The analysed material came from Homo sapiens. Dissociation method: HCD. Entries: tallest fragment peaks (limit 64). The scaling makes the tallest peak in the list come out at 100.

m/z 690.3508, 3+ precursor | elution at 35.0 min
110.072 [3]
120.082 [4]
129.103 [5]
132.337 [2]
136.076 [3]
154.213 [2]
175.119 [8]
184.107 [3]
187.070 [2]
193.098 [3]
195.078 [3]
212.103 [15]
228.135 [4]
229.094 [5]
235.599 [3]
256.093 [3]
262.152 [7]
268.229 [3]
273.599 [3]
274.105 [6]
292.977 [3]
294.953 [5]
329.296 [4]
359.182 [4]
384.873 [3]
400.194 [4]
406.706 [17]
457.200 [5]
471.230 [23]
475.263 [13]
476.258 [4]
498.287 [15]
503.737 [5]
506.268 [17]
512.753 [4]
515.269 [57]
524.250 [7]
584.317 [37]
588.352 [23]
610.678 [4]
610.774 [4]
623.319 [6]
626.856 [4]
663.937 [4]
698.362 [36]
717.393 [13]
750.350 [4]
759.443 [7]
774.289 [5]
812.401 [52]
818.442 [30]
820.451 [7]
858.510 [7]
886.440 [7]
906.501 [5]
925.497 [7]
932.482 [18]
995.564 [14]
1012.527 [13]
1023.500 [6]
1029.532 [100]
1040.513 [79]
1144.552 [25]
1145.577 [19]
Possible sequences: {"RENALNNLDPNTELNVSR": "very high, 99%"}
Modifications: none
Molecular formula: C84H141N29O32
Monoisotopic mass: 2068.0297 Da
Precursor mass error: +0.4 ppm
Matched intensity: 74%
From protein: Dystrobrevin alpha (DTNA, Q9Y4J8)
Measured neutral mass: 2068.031 Da
Residues whose order the peaks leave open: R1-N3, N15-V16
Peak annotations:
  175.119 y1
  262.152 y2
  475.263 y4
  588.352 y5
  717.393 y6
  818.442 y7
  932.482 y8
  1029.532 y9
  515.269 y9++
  1144.552 y10
  400.194 b3
  471.230 b4
  584.317 b5
  698.362 b6
  812.401 b7
  406.706 b7++
  925.497 b8
  1040.513 b9
  506.268 y9-H2O++
  1023.500 b9-NH3
  184.107 internal PN-CO
  212.103 internal PN
  228.135 internal LN
  229.094 internal NN